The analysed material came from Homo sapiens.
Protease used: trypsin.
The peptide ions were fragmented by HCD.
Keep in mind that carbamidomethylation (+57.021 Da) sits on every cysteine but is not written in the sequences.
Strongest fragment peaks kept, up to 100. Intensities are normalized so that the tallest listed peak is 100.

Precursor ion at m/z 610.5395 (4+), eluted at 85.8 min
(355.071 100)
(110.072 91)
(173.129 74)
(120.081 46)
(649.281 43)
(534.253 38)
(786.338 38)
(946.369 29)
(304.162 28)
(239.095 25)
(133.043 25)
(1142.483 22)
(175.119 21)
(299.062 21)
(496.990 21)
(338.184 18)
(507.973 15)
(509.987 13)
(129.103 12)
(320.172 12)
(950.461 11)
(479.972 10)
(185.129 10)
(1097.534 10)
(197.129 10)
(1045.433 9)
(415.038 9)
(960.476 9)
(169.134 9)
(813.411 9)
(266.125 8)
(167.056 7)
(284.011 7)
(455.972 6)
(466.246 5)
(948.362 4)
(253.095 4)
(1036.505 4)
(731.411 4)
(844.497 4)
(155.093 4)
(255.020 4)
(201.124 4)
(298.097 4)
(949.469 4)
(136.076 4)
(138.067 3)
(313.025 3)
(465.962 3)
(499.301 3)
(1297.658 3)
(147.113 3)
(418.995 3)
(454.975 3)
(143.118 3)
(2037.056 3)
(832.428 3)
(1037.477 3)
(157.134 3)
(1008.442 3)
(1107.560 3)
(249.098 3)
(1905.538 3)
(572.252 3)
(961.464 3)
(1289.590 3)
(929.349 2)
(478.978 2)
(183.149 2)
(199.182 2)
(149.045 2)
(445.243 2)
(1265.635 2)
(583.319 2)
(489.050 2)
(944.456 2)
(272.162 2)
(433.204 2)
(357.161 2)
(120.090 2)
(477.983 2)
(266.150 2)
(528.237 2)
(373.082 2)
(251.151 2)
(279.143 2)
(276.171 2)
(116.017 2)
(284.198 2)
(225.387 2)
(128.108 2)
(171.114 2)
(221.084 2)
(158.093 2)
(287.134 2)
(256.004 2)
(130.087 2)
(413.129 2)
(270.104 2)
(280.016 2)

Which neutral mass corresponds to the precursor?
Result 2438.129 Da; calc: (m/z − 1.00728) × 4.

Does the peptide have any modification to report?
Modifications to report: none.

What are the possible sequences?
{"SIHQIRPSCAFPVCHDTEER": "99%"}

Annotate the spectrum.
m/z 110.07: imm. H
m/z 120.08: imm. F
m/z 133.04: imm. C(cam)
m/z 158.09: y1-NH3
m/z 169.13: int PV-CO
m/z 173.13: a2
m/z 175.12: y1
m/z 197.13: int PV
m/z 201.12: b2
m/z 251.15: int IH
m/z 253.10: int HD
m/z 266.13: int HQ
m/z 270.10: int CH-CO
m/z 287.13: y2-NH3
m/z 298.10: int CH
m/z 304.16: y2
m/z 320.17: b3-H2O
m/z 338.18: b3
m/z 357.16: int PVC
m/z 433.20: y3
m/z 466.25: b4
m/z 534.25: y4
m/z 649.28: y5
m/z 786.34: y6
m/z 929.35: y7-NH3
m/z 946.37: y7
m/z 1045.43: y8
m/z 1142.48: y9
m/z 1297.66: b11